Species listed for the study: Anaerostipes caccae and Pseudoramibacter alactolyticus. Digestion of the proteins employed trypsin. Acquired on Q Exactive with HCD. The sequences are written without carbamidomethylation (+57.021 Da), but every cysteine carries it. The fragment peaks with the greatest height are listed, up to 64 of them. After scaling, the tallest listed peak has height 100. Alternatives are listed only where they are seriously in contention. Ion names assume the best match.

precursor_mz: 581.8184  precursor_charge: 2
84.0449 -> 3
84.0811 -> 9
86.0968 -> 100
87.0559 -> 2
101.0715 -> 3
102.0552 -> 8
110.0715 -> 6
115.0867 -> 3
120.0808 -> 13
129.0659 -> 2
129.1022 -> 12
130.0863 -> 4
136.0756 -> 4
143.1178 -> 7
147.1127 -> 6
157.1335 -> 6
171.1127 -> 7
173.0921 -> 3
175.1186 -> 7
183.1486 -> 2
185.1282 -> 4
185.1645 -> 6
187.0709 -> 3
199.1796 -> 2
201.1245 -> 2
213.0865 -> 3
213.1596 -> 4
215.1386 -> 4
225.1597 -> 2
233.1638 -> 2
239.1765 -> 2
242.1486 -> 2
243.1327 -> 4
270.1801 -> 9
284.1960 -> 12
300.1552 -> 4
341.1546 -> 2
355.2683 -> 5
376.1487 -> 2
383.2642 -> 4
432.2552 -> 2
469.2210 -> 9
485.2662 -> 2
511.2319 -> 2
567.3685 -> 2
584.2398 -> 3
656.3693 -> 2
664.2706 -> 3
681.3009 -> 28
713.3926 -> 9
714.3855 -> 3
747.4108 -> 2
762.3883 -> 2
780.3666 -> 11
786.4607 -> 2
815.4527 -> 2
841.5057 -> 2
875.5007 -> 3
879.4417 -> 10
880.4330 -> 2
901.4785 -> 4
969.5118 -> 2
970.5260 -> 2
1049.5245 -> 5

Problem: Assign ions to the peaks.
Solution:
ion	m/z
y(1)	175.1186
y(3)	469.2210
y(4)	584.2398
y(5)	681.3009
y(5) 2+	341.1546
y(6)	780.3666
y(7)	879.4417
b(2)	171.1127
b(3)	284.1960
b(4)	383.2642
y(5)-NH3	664.2706
a(2)	143.1178
a(4)	355.2683
internal LV-CO	185.1645
internal PD	213.0865
internal LV	213.1596
internal GLV	270.1801
internal PDY	376.1487
imm L/I	86.0968
imm Y	136.0756

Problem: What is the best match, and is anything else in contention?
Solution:
1. LGLVVPDYMR (confidence 0.99)

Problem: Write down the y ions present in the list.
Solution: y1, y3, y4, y5, y6 and y7.

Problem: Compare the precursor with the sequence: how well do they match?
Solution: Calculation gives m/z 581.8181, hence an error of +0.5 ppm.

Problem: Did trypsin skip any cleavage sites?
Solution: None.

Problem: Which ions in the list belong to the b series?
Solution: b2, b3 and b4.